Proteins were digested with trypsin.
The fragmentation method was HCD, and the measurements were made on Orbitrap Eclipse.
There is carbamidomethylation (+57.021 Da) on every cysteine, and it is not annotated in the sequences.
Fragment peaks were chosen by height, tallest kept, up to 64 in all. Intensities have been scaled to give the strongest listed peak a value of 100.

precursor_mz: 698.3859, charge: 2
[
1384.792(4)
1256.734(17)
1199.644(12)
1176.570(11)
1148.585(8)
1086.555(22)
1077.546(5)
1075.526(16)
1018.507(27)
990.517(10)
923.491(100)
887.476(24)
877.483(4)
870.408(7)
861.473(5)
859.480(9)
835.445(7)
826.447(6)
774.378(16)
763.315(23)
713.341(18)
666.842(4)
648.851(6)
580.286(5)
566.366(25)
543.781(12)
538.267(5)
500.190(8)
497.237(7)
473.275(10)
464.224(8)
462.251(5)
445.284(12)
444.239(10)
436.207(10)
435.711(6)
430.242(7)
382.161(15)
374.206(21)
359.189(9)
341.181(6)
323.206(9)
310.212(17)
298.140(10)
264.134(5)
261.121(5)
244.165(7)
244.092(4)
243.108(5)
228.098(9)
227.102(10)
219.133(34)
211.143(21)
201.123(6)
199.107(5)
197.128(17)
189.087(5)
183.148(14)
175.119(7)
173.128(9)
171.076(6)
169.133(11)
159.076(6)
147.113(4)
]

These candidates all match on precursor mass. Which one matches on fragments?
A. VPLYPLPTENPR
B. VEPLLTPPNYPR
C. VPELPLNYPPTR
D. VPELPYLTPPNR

VPLYPLPTENPR, choice A. Matched b and y ion counts: 11 for A, 2 for B, 4 for C and 4 for D.

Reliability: firm, 99%
Peak annotations:
y8: 923.491
y9: 1086.555
PLY internal: 374.206
b3: 310.212
b2: 197.128
y9^2: 543.781
y10: 1199.644
a2: 169.133
b4: 473.275
y1: 175.119
y11^2: 648.851
y7: 826.447
y8^2: 462.251